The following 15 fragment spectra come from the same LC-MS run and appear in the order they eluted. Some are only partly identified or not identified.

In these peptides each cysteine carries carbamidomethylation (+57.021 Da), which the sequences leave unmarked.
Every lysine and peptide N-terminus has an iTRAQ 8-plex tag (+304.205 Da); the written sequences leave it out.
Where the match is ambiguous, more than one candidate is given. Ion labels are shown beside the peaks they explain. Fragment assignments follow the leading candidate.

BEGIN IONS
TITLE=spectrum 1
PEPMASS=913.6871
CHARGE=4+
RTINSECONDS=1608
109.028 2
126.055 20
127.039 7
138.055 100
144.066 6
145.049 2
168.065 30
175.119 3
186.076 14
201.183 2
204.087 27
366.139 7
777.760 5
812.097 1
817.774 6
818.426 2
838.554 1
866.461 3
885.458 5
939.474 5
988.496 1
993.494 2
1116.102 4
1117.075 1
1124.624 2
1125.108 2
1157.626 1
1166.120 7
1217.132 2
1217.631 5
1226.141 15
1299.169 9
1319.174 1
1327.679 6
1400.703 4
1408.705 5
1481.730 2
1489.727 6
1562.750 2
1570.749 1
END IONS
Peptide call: none found
Observed mass: 3650.719 Da

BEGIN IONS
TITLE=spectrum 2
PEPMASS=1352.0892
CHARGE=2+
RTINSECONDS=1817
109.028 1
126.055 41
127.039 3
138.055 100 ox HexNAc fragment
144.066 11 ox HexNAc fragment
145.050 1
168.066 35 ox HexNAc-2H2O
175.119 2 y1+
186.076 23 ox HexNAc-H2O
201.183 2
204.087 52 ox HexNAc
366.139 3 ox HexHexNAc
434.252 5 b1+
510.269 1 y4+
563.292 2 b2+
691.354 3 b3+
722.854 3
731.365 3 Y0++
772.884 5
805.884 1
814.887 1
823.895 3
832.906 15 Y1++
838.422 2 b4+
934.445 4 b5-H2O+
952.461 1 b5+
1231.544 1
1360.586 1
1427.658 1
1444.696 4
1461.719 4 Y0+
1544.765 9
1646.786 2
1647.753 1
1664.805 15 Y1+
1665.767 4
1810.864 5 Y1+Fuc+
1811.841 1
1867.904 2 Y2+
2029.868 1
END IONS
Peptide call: EEQFN[Glycan:HexNAc3Hex3Fuc1]STFR
Certainty: 0.90
Mods: an N-glycan of composition HexNAc3Hex3Fuc1 on N5
Mass error: -4.0 ppm
Observed mass: 2702.164 Da

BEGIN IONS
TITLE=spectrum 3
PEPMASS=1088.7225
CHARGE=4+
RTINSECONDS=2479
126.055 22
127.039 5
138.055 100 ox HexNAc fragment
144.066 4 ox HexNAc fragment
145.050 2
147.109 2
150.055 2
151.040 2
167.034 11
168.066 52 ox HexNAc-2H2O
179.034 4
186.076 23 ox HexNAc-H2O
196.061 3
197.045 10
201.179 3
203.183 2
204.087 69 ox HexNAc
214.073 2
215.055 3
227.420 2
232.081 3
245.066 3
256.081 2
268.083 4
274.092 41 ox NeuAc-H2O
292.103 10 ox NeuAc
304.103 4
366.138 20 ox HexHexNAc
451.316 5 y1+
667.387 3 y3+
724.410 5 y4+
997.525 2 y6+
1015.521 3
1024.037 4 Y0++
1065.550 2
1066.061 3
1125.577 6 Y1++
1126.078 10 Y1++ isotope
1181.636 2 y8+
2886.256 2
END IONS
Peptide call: NSSLCALCIGSEK carrying about 2304 Da of N-glycan of unsettled composition, taking the precursor as the M+1 isotope peak
Certainty: 0.90
Observed mass: 4350.861 Da

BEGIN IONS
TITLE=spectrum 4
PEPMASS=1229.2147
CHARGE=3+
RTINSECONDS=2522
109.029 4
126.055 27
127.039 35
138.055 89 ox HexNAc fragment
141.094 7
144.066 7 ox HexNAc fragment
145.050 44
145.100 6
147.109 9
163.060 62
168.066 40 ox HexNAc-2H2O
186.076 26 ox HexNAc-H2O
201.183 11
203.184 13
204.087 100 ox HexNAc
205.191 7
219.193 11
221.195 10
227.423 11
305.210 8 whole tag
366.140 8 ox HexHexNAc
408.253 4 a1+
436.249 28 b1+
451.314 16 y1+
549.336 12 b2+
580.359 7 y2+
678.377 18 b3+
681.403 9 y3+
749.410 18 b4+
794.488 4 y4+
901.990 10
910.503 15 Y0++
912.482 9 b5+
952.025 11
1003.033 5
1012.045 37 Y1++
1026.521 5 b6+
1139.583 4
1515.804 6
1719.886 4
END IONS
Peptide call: MLEAYN[Glycan:HexNAc2Hex9]LTEK as its M+1 isotope
Certainty: 0.90
Mods: an N-glycan of composition HexNAc2Hex9 on N6
Observed mass: 3684.622 Da (M+1 peak)

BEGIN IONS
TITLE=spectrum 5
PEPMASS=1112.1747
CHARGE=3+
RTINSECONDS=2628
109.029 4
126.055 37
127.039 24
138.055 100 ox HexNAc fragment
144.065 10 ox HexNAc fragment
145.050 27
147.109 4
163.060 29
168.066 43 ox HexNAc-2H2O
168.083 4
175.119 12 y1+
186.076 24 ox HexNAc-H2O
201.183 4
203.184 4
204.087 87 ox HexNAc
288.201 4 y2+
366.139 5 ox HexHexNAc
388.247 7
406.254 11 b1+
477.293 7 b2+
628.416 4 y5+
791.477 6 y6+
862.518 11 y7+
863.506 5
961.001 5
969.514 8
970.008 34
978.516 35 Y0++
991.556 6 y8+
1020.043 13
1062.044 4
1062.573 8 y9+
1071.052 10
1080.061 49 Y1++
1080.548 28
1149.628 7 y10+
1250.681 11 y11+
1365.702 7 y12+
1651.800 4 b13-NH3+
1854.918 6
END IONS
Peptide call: TAN[Glycan:HexNAc2Hex6]DTSAEAYNLLLR
Certainty: 0.90
Mods: an N-glycan of composition HexNAc2Hex6 on N3
Mass error: -0.0 ppm
Observed mass: 3333.502 Da

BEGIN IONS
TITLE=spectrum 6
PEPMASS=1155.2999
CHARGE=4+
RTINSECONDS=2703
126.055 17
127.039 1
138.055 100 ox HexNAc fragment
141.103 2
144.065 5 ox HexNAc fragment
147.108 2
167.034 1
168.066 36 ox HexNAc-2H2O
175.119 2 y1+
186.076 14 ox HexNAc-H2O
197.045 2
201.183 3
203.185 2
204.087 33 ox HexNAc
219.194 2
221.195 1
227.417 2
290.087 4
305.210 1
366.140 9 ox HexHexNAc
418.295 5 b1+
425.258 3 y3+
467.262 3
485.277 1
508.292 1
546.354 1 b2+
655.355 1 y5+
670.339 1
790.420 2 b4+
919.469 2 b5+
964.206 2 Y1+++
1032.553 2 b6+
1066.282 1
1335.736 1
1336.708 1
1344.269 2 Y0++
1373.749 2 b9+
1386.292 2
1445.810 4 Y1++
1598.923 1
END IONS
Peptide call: IQEDEILLDKNITEHIR carrying about 1931 Da of N-glycan of unsettled composition
Certainty: 0.90
Observed mass: 4617.170 Da

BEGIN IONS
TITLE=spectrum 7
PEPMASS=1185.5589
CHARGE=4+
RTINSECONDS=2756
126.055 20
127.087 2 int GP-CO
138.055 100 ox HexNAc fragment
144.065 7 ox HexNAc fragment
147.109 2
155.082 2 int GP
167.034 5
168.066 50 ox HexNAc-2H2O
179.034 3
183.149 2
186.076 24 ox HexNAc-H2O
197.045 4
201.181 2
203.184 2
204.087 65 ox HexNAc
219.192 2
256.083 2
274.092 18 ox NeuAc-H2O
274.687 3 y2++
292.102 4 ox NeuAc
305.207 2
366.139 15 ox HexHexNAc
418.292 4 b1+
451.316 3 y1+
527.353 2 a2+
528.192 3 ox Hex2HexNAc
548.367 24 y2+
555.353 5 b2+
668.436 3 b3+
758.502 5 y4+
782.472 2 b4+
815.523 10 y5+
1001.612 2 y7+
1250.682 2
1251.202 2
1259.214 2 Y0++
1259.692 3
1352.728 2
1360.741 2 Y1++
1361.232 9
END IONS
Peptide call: LHINYNNLTESVGPLPK with an N-glycan of about 2222 Da, composition not settled
Certainty: 0.90
Observed mass: 4738.206 Da

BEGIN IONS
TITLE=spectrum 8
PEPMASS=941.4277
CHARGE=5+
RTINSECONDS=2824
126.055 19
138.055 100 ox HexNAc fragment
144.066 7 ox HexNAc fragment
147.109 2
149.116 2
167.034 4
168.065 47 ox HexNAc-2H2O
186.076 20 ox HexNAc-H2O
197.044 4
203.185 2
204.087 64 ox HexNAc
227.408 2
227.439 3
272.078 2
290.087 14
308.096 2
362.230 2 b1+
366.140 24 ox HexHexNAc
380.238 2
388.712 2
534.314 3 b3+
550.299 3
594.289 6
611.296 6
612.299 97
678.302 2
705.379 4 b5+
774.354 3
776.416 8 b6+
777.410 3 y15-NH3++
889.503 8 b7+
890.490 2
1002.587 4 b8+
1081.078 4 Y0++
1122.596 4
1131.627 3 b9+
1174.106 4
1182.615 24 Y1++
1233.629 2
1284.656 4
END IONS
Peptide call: GTAGNALIEGASQLVGENR plus an N-glycan near 2540 Da; its composition is open, taking the precursor as the M+2 isotope peak
Certainty: 0.90
Observed mass: 4702.102 Da

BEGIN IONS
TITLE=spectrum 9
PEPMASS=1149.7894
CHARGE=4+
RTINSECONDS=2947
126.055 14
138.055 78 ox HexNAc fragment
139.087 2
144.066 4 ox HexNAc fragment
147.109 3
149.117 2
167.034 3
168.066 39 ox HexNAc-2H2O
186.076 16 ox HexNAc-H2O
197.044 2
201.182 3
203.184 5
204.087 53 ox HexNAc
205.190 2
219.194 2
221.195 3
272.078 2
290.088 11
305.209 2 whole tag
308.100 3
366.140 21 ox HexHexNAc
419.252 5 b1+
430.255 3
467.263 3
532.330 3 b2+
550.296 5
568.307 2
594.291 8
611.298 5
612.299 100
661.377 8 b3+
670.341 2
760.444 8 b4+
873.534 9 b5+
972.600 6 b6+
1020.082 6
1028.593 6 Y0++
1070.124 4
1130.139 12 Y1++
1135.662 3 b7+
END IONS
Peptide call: NLEVIVYQVENK with an N-glycan of about 2540 Da, composition not settled
Certainty: 0.90
Observed mass: 4595.128 Da

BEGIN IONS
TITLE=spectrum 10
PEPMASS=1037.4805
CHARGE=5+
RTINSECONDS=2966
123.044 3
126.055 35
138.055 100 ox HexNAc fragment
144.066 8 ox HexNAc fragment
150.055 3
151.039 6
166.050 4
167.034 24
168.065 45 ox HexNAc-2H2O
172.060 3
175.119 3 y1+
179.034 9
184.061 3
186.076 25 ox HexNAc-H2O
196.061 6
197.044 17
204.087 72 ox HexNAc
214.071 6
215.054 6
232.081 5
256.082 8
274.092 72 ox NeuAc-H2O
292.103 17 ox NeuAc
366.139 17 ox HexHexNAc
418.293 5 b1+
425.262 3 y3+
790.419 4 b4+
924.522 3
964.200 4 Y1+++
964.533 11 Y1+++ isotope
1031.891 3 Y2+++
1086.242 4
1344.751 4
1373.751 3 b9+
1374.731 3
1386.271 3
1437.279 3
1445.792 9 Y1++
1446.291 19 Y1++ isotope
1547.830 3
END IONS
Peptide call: IQEDEILLDKNITEHIR carrying about 2496 Da of N-glycan of unsettled composition
Certainty: 0.90
Observed mass: 5182.366 Da

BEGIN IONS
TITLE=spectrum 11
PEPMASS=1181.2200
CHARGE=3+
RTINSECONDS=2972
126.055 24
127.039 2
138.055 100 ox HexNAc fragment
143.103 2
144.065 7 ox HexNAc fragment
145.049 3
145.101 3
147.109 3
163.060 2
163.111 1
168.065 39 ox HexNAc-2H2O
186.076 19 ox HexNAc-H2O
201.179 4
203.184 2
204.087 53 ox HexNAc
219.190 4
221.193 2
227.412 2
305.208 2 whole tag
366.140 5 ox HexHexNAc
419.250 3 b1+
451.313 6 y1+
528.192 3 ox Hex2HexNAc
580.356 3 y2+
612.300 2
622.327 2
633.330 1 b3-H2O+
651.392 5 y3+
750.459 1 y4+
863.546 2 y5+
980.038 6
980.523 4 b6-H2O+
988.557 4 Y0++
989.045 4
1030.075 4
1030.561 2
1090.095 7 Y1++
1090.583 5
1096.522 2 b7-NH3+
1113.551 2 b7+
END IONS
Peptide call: NMTLFSDLVAEK plus an N-glycan near 1566 Da; its composition is open
Certainty: 0.90
Observed mass: 3540.638 Da

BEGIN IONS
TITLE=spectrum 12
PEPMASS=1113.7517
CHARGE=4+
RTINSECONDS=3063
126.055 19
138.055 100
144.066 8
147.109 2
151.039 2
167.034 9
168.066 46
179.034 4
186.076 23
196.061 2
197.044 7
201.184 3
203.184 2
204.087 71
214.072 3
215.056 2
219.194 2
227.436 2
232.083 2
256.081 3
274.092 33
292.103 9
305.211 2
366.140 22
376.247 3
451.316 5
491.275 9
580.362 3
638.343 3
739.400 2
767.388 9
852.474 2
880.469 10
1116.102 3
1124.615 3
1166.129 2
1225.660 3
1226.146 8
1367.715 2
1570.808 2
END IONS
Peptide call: unidentified
Observed mass: 4450.978 Da

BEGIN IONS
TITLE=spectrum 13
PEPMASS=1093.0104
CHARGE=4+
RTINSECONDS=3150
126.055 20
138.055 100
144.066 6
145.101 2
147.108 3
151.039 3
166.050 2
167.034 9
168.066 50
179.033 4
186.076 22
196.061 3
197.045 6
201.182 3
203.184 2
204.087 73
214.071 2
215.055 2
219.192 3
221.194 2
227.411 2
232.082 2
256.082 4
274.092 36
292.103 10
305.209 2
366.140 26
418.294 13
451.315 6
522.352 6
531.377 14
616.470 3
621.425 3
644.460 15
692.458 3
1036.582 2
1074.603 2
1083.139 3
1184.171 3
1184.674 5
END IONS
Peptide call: no peptide assigned
Observed mass: 4368.012 Da

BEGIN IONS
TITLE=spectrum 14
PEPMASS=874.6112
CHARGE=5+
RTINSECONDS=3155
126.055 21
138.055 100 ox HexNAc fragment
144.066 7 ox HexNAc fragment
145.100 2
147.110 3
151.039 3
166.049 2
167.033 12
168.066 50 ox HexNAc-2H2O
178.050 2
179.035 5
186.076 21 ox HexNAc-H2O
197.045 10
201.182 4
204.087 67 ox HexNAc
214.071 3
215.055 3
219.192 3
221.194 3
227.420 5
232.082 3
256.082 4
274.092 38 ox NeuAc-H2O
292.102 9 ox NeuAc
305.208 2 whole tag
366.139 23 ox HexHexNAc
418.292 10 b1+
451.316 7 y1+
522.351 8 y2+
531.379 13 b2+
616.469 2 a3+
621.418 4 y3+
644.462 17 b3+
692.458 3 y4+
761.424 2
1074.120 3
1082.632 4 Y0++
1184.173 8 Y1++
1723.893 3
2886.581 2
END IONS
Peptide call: LLLPSN[Glycan:HexNAc4Hex5NeuAc2]WSQEAVAK
Certainty: 0.90
Mods: an N-glycan of composition HexNAc4Hex5NeuAc2 on N6
Mass error: -0.9 ppm
From protein: Transferrin-like domain-containing protein (LOC102172488, A0A452EW27)
Observed mass: 4368.020 Da

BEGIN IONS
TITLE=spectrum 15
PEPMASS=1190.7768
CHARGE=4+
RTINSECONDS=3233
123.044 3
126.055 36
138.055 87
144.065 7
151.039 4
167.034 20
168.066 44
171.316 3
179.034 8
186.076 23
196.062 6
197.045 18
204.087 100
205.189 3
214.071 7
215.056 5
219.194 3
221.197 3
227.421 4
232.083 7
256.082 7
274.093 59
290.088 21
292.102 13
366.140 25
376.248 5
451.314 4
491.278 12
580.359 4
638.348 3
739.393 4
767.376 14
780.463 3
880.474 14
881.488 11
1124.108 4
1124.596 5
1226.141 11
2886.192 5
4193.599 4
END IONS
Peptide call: unassigned
Observed mass: 4759.078 Da

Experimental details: Taxon: Capra hircus. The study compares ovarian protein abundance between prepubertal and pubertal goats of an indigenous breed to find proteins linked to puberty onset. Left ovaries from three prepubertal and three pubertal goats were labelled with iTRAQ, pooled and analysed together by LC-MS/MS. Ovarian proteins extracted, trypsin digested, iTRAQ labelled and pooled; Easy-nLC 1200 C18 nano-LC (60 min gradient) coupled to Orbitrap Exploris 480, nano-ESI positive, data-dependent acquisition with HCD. Sample conditions: strain: Anhui white goat; material: ovary; itraq mix: prepubertal and pubertal ovaries. Enzyme used for proteolysis: trypsin.